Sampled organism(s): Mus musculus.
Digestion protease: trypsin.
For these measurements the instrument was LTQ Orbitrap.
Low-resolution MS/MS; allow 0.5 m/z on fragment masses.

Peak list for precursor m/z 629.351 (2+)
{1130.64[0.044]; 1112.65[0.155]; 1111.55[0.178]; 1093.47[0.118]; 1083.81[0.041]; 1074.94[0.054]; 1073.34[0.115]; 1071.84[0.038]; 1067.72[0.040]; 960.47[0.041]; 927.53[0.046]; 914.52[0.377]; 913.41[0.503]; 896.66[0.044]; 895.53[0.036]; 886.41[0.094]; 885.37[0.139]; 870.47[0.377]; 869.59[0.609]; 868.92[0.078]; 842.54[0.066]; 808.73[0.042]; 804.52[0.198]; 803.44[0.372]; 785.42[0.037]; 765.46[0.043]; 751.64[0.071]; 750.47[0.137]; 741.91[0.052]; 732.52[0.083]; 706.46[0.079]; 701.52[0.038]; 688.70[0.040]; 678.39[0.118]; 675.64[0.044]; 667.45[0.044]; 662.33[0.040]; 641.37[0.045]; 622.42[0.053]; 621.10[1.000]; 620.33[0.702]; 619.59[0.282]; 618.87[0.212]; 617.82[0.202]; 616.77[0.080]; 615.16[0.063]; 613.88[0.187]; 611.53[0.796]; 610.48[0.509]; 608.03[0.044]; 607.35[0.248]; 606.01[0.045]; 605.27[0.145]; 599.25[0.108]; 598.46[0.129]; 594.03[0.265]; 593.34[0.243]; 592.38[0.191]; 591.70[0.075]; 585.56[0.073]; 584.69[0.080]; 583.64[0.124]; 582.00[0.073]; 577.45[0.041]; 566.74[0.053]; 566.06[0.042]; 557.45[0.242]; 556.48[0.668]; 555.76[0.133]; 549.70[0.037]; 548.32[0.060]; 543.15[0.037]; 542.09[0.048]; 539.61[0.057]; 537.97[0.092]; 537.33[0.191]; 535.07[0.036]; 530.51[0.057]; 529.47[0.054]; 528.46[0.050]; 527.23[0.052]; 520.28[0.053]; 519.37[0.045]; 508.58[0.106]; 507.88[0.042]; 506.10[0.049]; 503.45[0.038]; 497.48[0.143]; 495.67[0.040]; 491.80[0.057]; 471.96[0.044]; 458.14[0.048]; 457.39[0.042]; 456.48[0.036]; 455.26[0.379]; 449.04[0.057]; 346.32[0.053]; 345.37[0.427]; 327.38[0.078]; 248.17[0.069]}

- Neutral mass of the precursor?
  M = (m/z − 1.00728) × 2 = 1256.687 Da.

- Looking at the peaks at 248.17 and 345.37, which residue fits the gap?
  The gap equals 97.20 and corresponds to proline (P), which has a residue mass of 97.05.

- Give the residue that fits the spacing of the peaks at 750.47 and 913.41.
  Spacing 162.94 -> tyrosine (Y), residue mass 163.06.

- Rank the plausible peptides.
  ALNRPPTYPTK [0.90]

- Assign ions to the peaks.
  y2 = 248.17, y3 = 345.37, y6 = 706.46, y7 = 803.44, y9 2+ = 537.33, y10 2+ = 594.03, b4 = 455.26, b7 = 750.47, b8 = 913.41, b10 = 1111.55, b10 2+ = 556.48, y5-NH3 = 592.38, y7-H2O = 785.42, b8-H2O = 895.53, precursor-H2O 2+ = 620.33, b7 M+1 = 751.64, y7 M+1 = 804.52, b8 M+1 = 914.52, b10 M+1 = 1112.65

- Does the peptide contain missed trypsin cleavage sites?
  None were missed.